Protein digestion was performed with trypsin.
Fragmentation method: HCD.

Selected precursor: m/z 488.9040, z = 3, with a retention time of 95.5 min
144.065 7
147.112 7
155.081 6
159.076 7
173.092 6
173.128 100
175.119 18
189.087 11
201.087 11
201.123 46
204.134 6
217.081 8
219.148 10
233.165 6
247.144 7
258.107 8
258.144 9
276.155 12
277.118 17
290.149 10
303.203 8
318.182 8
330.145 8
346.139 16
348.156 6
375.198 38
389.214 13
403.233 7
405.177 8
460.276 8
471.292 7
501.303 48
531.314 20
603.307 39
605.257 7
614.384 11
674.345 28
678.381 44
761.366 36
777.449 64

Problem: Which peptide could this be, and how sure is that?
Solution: EAFEQVSADIAER
Assignment confidence: confident

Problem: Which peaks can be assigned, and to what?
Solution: 175.119 (y1) | 375.198 (y3) | 603.307 (y5) | 674.345 (y6) | 761.366 (y7) | 201.087 (b2) | 348.156 (b3) | 605.257 (b5) | 330.145 (b3-18) | 173.092 (a2) | 258.144 (int. VSA) | 405.177 (int. FEQ)